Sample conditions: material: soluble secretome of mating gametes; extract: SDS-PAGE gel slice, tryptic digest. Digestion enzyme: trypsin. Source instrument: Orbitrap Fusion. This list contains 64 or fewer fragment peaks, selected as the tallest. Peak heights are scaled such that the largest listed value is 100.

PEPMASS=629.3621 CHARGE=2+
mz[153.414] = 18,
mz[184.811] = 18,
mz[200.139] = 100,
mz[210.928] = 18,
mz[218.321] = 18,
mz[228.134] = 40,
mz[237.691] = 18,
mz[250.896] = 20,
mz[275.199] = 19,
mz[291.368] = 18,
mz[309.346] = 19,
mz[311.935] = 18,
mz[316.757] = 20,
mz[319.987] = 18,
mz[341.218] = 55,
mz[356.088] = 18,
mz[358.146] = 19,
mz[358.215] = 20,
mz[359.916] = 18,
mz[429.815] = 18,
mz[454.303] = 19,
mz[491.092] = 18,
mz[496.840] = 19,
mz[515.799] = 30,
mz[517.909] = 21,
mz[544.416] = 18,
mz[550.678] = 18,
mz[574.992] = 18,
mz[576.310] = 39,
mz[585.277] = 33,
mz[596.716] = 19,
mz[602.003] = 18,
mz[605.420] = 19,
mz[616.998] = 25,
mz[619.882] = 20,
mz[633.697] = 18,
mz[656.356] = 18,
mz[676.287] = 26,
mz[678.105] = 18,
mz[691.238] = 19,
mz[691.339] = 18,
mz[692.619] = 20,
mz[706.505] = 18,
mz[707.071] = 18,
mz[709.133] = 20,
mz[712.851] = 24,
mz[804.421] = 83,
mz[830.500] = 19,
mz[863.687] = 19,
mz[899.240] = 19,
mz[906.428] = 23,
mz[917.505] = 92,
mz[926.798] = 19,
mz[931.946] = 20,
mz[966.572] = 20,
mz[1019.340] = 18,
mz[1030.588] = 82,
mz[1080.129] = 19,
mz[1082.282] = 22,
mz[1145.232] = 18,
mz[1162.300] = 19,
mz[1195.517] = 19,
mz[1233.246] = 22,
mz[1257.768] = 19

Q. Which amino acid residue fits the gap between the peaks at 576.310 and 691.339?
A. Between the peaks lies a gap of 115.029, matching aspartate (D), for which the residue mass is 115.027.

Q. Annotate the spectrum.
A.
| m/z | ion |
|---|---|
| 576.310 | y5 |
| 691.339 | y6 |
| 804.421 | y7 |
| 917.505 | y8 |
| 1030.588 | y9 |
| 515.799 | y9++ |
| 228.134 | b2 |
| 341.218 | b3 |
| 454.303 | b4 |
| 200.139 | a2 |

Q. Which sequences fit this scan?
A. NLLLLDSEGKR
Probability: 99%

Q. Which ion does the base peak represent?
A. m/z 200.139 is due to a2, that is, the first 2 residues (NL), charge 1+, minus CO.

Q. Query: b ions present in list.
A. b2, b3 and b4.

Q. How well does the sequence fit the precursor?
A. m/z (calc) = 629.3617; error = +0.6 ppm.